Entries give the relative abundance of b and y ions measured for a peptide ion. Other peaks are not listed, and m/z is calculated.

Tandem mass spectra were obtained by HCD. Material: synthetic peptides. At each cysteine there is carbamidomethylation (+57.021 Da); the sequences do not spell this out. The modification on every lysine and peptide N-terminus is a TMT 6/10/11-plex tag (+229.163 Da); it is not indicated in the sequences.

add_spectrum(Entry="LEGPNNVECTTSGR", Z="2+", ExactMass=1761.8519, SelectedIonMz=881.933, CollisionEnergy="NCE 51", mz_values=[343.2543, 472.2969, 529.3184, 175.1190, 740.4140, 854.4570, 319.1725, 232.1404, 681.2985, 420.2201, 521.2678, 626.3711, 810.3411, 909.4095, 953.5254, 1082.5680], intensity_values=[999, 929, 839, 659, 400, 330, 230, 220, 120, 100, 90, 30, 30, 20, 20, 10], ann=["b_1", "b_2", "b_3", "y_1", "b_5", "b_6", "y_3", "y_2", "y_6", "y_4", "y_5", "b_4", "y_7", "y_8", "b_7", "b_8"])

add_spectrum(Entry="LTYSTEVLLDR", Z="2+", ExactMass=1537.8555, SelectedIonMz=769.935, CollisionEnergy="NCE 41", mz_values=[175.1190, 924.4876, 343.2543, 444.3019, 615.3824, 1023.5560, 694.3973, 795.4450, 1196.6157, 607.3653, 290.1459, 403.2299, 516.3140, 932.5048, 1095.5681, 744.4250, 845.4727, 1136.6400, 1364.7511], intensity_values=[999, 509, 380, 210, 180, 170, 150, 150, 130, 110, 90, 80, 80, 80, 80, 50, 50, 40, 30], ann=["y_1", "b_6", "b_1", "b_2", "y_5", "b_7", "b_4", "b_5", "y_10", "b_3", "y_2", "y_3", "y_4", "y_8", "y_9", "y_6", "y_7", "b_8", "b_10"])

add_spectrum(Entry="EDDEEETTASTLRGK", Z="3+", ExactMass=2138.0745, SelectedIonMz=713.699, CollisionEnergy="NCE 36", mz_values=[589.2667, 775.9148, 433.2972, 833.4283, 976.3945, 847.3519, 474.2397, 582.3509, 890.9418, 359.2128, 718.3093, 646.8722, 376.2757, 711.3935, 1077.4421, 853.8995, 481.3032, 531.8271, 890.5621, 1062.6469, 1178.4899, 351.7448, 1292.7372, 402.2687, 445.7847, 1249.5270, 1336.5590, 589.3983, 803.5300, 295.2028, 1421.7798], intensity_values=[999, 929, 689, 689, 589, 569, 559, 500, 470, 370, 360, 340, 290, 270, 200, 140, 100, 100, 100, 100, 100, 90, 80, 70, 70, 70, 70, 50, 50, 30, 30], ann=["b_3", "y_12^2", "y_2", "y_13^2", "b_6", "b_5", "b_2", "y_9^2", "y_14^2", "b_1", "b_4", "y_10^2", "y_1", "y_11^2", "b_7", "b_13^2", "y_7^2", "y_8^2", "y_6", "y_8", "b_8", "y_4^2", "y_10", "y_5^2", "y_6^2", "b_9", "b_10", "y_3", "y_5", "y_3^2", "y_11"])

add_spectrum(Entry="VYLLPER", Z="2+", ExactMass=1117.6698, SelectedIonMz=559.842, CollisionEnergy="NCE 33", mz_values=[175.1190, 718.4701, 605.3860, 329.2386, 790.4457, 492.3019, 944.5654, 401.2143, 627.3824, 514.2984], intensity_values=[999, 420, 400, 390, 220, 200, 140, 130, 80, 70], ann=["y_1", "b_4", "b_3", "b_1", "y_6", "b_2", "b_6", "y_3", "y_5", "y_4"])

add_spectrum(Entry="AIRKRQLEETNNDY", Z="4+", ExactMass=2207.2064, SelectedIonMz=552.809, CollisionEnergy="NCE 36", mz_values=[600.0281, 676.3848, 638.0425, 182.0812, 528.3313, 297.1081, 485.3171, 562.0139, 899.5386, 285.6999, 361.9220, 404.6082, 791.9933, 842.5172], intensity_values=[999, 979, 889, 450, 190, 160, 150, 110, 30, 20, 20, 20, 20, 20], ann=["b_11^3", "b_13^3", "b_12^3", "y_1", "b_9^3", "y_2", "b_8^3", "b_10^3", "b_11^2", "b_3^2", "b_5^3", "b_6^3", "b_9^2", "b_10^2"])

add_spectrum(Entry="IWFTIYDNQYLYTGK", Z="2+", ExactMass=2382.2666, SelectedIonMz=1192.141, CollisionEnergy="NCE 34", mz_values=[343.2543, 777.4497, 697.4082, 529.3336, 534.3448, 433.2972, 676.4020, 890.5338, 1168.6240, 1215.6571, 1493.7474, 810.4922, 376.2757, 973.5556, 1330.6841, 1410.7255, 1053.5970, 1707.8792, 1101.6141, 1573.7888, 1606.8314, 1282.6670, 1686.8729, 1854.9475, 1849.9363], intensity_values=[999, 729, 649, 639, 629, 529, 509, 470, 460, 440, 430, 410, 330, 330, 250, 220, 210, 160, 140, 140, 140, 130, 120, 90, 50], ann=["b_1", "b_4", "y_4", "b_2", "y_3", "y_2", "b_3", "b_5", "b_7", "y_8", "y_10", "y_5", "y_1", "y_6", "y_9", "b_9", "b_6", "y_12", "y_7", "b_10", "y_11", "b_8", "b_11", "y_13", "b_12"])

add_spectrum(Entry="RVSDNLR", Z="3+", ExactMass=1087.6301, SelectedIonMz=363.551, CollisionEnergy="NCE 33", mz_values=[344.2030, 401.2245, 175.1190, 402.2459, 604.3049, 288.2030, 517.2729, 193.6393, 457.7665, 703.3734, 801.4417, 286.6895, 687.3987], intensity_values=[999, 869, 709, 619, 290, 230, 200, 190, 140, 110, 70, 60, 40], ann=["b_4^2", "b_5^2", "y_1", "y_3", "y_5", "y_2", "y_4", "b_1^2", "b_6^2", "y_6", "b_5", "b_3^2", "b_4"])

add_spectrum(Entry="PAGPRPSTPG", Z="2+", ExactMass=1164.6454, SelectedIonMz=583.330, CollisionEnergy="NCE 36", mz_values=[173.0921, 354.7213, 398.2601, 455.2816, 497.2876, 768.3999, 839.4370, 274.1397, 446.7637, 708.4354, 458.2245, 711.3784], intensity_values=[999, 390, 310, 270, 240, 180, 140, 90, 90, 90, 70, 60], ann=["y_2", "b_5^2", "b_2", "b_3", "b_8^2", "y_8", "y_9", "y_3", "b_7^2", "b_5", "y_5", "y_7"])

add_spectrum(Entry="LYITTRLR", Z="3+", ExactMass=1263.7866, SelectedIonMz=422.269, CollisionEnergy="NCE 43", mz_values=[343.2543, 506.3176, 175.1190, 288.2030, 461.7771, 619.4017, 646.3995, 273.1795, 380.2454, 323.7034, 489.3027, 545.3518, 222.6557, 444.3041, 720.4493, 759.4835, 922.5469], intensity_values=[999, 649, 450, 140, 110, 60, 50, 40, 40, 30, 30, 30, 20, 20, 20, 20, 20], ann=["b_1", "b_2", "y_1", "y_2", "y_7^2", "b_3", "y_5", "y_4^2", "y_6^2", "y_5^2", "b_6^2", "y_4", "y_3^2", "y_3", "b_4", "y_6", "y_7"])

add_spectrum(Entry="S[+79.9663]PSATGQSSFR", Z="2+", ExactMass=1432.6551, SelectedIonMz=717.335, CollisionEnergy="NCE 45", mz_values=[175.1190, 1037.5011, 397.1686, 681.3315, 322.1874, 940.4483, 782.3792, 853.4163, 496.2514, 409.2194, 624.3100, 652.2905, 581.2534, 810.3596], intensity_values=[999, 639, 490, 220, 210, 210, 190, 190, 170, 130, 80, 30, 20, 20], ann=["y_1", "y_10", "b_1", "y_6", "y_2", "y_9", "y_7", "y_8", "y_4", "y_3", "y_5", "b_4", "b_3", "b_6"])

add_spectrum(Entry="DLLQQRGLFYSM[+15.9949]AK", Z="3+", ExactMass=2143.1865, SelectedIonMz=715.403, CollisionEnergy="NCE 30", mz_values=[345.1971, 492.2954, 447.3128, 376.2757, 650.8824, 732.4141, 900.5056, 571.3653, 681.3802, 699.4238, 458.2812, 844.4436, 577.3481, 775.9301, 594.3483, 849.4478, 787.4216, 422.7254, 827.4824, 884.9663, 991.5120, 1161.6176, 341.1938, 843.9636, 659.3630], intensity_values=[999, 743, 615, 538, 525, 487, 461, 448, 423, 410, 320, 320, 295, 269, 192, 179, 141, 128, 115, 115, 115, 102, 90, 77, 64], ann=["b_1", "b_6^2", "y_2", "y_1", "b_9^2", "b_10^2", "y_13^2", "b_3", "y_4", "b_4", "b_2", "y_5", "b_8^2", "b_11^2", "y_3", "b_12^2", "y_11^2", "y_5^2", "b_5", "b_13^2", "y_6", "y_8", "y_4^2", "y_12^2", "y_9^2"])

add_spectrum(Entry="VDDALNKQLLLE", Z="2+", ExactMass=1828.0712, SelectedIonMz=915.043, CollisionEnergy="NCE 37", mz_values=[444.2656, 671.8902, 728.4322, 329.2386, 559.2925, 784.9742, 607.8609, 841.5163, 1385.8202, 630.3297, 743.4137, 1270.7932, 857.4566, 972.6291, 1500.8470, 261.1445, 1086.6720, 487.3126, 148.0604, 1199.7561, 1342.7731], intensity_values=[999, 529, 440, 350, 340, 280, 130, 80, 80, 60, 60, 60, 50, 40, 40, 30, 30, 20, 10, 10, 10], ann=["b_2", "b_8^2", "b_9^2", "b_1", "b_3", "b_10^2", "b_7^2", "b_11^2", "y_10", "b_4", "b_5", "y_9", "b_6", "y_6", "y_11", "y_2", "y_7", "y_4", "y_1", "y_8", "b_8"])